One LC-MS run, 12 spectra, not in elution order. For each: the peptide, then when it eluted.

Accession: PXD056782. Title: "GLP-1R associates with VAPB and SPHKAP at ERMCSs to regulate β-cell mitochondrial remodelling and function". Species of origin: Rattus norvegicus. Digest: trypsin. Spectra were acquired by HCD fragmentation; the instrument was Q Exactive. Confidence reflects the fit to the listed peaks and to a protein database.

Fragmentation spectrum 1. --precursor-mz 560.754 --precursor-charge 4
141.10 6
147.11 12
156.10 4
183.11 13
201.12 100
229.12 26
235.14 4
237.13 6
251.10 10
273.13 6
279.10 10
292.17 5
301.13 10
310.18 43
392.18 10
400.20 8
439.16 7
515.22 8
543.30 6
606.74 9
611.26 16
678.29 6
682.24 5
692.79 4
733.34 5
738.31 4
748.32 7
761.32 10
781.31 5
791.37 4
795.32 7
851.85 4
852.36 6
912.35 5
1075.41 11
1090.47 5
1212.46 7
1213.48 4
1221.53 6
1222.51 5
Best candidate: DLIDYVHYMVENHGEDYK, almost certain
Assigned peaks:
147.11: y1+
201.12: a2+
229.12: b2+
237.13: int VH
251.10: int DY-CO
273.13: int HY-CO
279.10: int DY
292.17: y2-H2O+
301.13: int HY
310.18: y2+
392.18: int IDY
400.20: int YVH
439.16: int HGED
515.22: int DYVH
611.26: y5+
692.79: y11++
748.32: y6+
761.32: y12++
1090.47: y9+
1221.53: y10+
tR = 95.6 min

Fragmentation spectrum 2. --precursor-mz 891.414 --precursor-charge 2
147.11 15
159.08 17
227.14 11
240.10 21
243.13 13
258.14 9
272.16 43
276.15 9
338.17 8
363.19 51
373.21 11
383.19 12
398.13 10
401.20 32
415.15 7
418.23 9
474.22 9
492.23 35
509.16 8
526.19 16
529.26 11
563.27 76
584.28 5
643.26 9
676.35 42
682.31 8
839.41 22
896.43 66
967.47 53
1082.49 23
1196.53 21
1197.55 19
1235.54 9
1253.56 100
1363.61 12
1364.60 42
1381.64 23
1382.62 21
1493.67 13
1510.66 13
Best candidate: TGLEQGNDAGYLAESEK, almost certain
Assigned peaks:
147.11: y1+
159.08: b2+
243.13: int LE
258.14: y2-H2O+
272.16: b3+
276.15: y2+
363.19: y3+
373.21: a4+
383.19: b4-H2O+
401.20: b4+
415.15: int QGND
474.22: y4-H2O+
492.23: y4+
529.26: b5+
563.27: y5+
676.35: y6+
682.31: b7-H2O+
839.41: y7+
896.43: y8+
967.47: y9+
1082.49: y10+
1196.53: y11+
1253.56: y12+
1363.61: y13-H2O+
1364.60: y13-NH3+
1510.66: y14+
tR = 61.7 min

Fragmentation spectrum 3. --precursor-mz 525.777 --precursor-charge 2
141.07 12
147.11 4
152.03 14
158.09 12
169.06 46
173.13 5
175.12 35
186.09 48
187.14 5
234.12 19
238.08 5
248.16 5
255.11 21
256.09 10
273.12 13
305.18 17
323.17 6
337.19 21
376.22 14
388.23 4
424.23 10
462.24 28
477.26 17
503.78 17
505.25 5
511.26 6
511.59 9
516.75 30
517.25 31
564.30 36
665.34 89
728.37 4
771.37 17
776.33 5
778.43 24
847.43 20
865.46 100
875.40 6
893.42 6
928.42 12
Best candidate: GQSLTSTAGTK, almost certain
Assigned peaks:
147.11: y1+
158.09: a2+
169.06: b2-NH3+
186.09: b2+
248.16: y2+
255.11: b3-H2O+
256.09: b3-NH3+
273.12: b3+
305.18: y3+
376.22: y4+
424.23: y9-H2O++
477.26: y5+
564.30: y6+
665.34: y7+
778.43: y8+
865.46: y9+
tR = 35.8 min

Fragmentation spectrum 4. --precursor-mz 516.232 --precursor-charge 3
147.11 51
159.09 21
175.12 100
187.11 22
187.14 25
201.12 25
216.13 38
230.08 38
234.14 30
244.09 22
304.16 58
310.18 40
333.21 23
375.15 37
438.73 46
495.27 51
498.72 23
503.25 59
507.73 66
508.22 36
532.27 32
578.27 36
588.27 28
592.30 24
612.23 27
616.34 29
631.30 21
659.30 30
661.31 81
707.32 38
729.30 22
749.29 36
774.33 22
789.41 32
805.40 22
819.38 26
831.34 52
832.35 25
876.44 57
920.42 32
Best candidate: SKWDQAGDADYYK, almost certain
Assigned peaks:
147.11: y1+
159.09: immonium W
216.13: b2+
310.18: y2+
588.27: y4+
659.30: y5+
774.33: y6+
tR = 51.5 min

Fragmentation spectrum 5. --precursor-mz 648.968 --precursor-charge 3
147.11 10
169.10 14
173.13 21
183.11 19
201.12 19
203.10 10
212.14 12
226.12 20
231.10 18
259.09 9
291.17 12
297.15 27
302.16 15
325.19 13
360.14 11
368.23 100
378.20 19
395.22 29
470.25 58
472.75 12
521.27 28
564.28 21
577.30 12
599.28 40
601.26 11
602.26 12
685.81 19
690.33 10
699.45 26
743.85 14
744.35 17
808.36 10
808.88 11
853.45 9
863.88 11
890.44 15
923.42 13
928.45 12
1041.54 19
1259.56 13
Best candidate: VTEEVQDTDHQVWSGSK, almost certain
Assigned peaks:
147.11: y1+
173.13: a2+
183.11: b2-H2O+
201.12: b2+
291.17: y3+
360.14: int TEE
378.20: y4+
564.28: y5+
685.81: y12-NH3++
743.85: y13++
744.35: y13++ 13C
808.36: y14++
863.88: y15-H2O++
923.42: y16++
928.45: y8+
1259.56: y11+
tR = 51.2 min

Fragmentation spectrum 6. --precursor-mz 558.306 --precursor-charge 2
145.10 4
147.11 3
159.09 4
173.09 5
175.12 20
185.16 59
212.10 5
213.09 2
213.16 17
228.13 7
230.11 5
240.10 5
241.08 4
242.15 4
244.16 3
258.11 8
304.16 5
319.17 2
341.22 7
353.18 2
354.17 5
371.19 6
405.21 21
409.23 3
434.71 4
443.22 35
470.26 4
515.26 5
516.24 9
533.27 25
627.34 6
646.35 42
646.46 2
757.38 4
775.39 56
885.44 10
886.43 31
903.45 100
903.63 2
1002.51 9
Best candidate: LVQELQTER, almost certain
Assigned peaks:
175.12: y1+
185.16: a2+
212.10: int QT-H2O
213.16: b2+
228.13: int VQ
230.11: int QT
240.10: int QE-H2O
242.15: int LQ
258.11: int QE
304.16: y2+
341.22: b3+
353.18: int QEL-H2O
371.19: int QEL
405.21: y3+
443.22: y7-H2O++
470.26: b4+
515.26: y4-H2O+
516.24: y4-NH3+
533.27: y4+
646.35: y5+
757.38: y6-H2O+
775.39: y6+
885.44: y7-H2O+
886.43: y7-NH3+
903.45: y7+
1002.51: y8+
tR = 49.0 min

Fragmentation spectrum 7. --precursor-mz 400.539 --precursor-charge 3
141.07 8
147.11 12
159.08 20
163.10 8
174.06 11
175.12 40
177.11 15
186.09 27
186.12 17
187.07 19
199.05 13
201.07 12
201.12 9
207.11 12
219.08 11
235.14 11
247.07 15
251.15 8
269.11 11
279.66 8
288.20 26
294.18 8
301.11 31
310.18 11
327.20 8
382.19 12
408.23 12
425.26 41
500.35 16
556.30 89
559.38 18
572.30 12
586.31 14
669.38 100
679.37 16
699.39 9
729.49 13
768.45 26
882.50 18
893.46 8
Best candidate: MDANVLMHLR, almost certain
Assigned peaks:
159.08: int DA-CO
175.12: y1+
186.09: int AN
187.07: int DA
219.08: a2+
247.07: b2+
251.15: int HL
269.11: int MH
288.20: y2+
301.11: int DAN
327.20: int NVL
382.19: int LMH
408.23: y3-NH3+
425.26: y3+
556.30: y4+
669.38: y5+
768.45: y6+
882.50: y7+
tR = 70.9 min

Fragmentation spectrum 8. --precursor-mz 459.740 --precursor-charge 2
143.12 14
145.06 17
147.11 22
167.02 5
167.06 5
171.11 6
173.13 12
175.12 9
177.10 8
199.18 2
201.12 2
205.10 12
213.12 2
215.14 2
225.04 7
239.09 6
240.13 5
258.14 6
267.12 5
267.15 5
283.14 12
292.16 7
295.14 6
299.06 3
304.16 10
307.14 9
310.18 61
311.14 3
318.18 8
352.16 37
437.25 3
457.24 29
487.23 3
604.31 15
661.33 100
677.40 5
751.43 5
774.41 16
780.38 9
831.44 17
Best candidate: SGLGFFYK, almost certain
Assigned peaks:
143.12: int GL-CO
145.06: b2+
147.11: y1+
171.11: int GL
177.10: int GF-CO
205.10: int GF
240.13: b3-H2O+
258.14: b3+
267.15: int FF-CO
292.16: y2-H2O+
295.14: int FF
310.18: y2+
318.18: int LGF
352.16: int GFF
457.24: y3+
604.31: y4+
661.33: y5+
774.41: y6+
831.44: y7+
tR = 77.8 min

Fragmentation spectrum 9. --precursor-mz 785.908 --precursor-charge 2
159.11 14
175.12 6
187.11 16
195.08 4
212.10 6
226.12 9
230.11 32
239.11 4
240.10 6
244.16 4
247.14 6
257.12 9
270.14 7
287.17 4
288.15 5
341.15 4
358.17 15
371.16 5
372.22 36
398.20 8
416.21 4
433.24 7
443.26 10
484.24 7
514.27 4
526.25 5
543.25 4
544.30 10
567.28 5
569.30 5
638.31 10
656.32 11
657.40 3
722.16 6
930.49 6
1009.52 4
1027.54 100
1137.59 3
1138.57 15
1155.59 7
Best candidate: SVTQQPGSEITAPQK, almost certain
Assigned peaks:
159.11: a2+
187.11: b2+
212.10: int TQ-H2O
226.12: int QP
230.11: int TQ
257.12: int QQ
270.14: b3-H2O+
288.15: b3+
358.17: int TQQ
371.16: int PGSE
372.22: y3+
398.20: b4-H2O+
416.21: b4+
443.26: y4+
484.24: int PGSEI
514.27: y10++
526.25: b5-H2O+
544.30: y5+
569.30: y11-H2O++
657.40: y6+
930.49: y9+
1009.52: y10-H2O+
1027.54: y10+
1137.59: y11-H2O+
1138.57: y11-NH3+
1155.59: y11+
tR = 48.4 min

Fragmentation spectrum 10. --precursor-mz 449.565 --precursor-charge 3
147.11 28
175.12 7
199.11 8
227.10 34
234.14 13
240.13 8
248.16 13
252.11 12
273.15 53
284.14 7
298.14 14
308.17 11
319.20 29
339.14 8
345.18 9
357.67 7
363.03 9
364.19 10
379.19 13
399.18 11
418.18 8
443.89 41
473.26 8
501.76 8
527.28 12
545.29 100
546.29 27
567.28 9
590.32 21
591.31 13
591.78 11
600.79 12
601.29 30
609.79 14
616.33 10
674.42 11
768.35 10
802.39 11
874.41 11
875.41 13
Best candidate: KESKEEAPEATK, almost certain
Assigned peaks:
147.11: y1+
199.11: int PE-CO
227.10: int PE
240.13: b2-H2O+
248.16: y2+
273.15: y5++
298.14: int EAP
319.20: y3+
345.18: b3+
357.67: b6-NH3++
364.19: y7-H2O++
399.18: int PEAT
443.89: p-NH3+++
501.76: y9++
527.28: y5-H2O+
545.29: y5+
591.78: b11-H2O++
600.79: b11++
601.29: y11-NH3++
609.79: y11++
616.33: y6+
802.39: b7+
874.41: y8+
tR = 28.1 min

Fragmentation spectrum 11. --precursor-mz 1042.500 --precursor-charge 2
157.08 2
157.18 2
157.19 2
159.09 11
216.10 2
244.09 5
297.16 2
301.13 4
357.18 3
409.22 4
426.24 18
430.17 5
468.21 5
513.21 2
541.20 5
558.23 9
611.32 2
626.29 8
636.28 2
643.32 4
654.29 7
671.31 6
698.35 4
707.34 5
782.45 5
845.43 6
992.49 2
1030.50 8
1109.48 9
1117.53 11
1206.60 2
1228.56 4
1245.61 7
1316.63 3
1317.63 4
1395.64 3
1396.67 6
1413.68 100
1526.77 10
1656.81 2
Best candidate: GAWNELPAQSGQFSGQPGPR, almost certain
Assigned peaks:
159.09: immonium W
216.10: int QS
244.09: int NE
297.16: int PAQ
301.13: int WN
357.18: int NEL
409.22: y4-NH3+
426.24: y4+
430.17: int WNE
541.20: b5-NH3+
558.23: b5+
611.32: y6+
643.32: a6+
654.29: b6-NH3+
671.31: b6+
698.35: y7+
707.34: y14++
845.43: y8+
1030.50: y10+
1117.53: y11+
1228.56: y12-NH3+
1245.61: y12+
1316.63: y13+
1317.63: y13+ 13C
1396.67: y14-NH3+
1413.68: y14+
1526.77: y15+
tR = 75.5 min

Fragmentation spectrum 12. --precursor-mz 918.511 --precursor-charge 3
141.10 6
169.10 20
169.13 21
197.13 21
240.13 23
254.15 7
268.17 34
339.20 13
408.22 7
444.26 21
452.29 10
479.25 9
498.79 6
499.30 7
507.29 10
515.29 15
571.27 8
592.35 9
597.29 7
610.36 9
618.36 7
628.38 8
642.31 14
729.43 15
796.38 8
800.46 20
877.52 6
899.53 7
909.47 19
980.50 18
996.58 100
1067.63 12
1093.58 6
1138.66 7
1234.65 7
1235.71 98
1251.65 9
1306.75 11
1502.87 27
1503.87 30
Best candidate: LAQEEAPGLALSAPVAPAAPVATLAPATR, almost certain
Assigned peaks:
141.10: int AP-CO
169.10: int AP
169.13: int PV-CO
197.13: int PV
240.13: int APA
268.17: int PGL
339.20: int APGL
444.26: y4+
452.29: int PGLAL
498.79: y10++
499.30: y10++ 13C
507.29: int PVAPAA
515.29: y5+
571.27: b5+
610.36: y6-H2O+
618.36: y13++
628.38: y6+
642.31: b6+
729.43: y7+
796.38: b8+
800.46: y8+
899.53: y9+
909.47: b9+
980.50: b10+
996.58: y10+
1067.63: y11+
1093.58: b11+
1138.66: y12+
1234.65: b13-NH3+
1235.71: y13+
1251.65: b13+
1306.75: y14+
1502.87: y16+
1503.87: y16+ 13C
tR = 94.8 min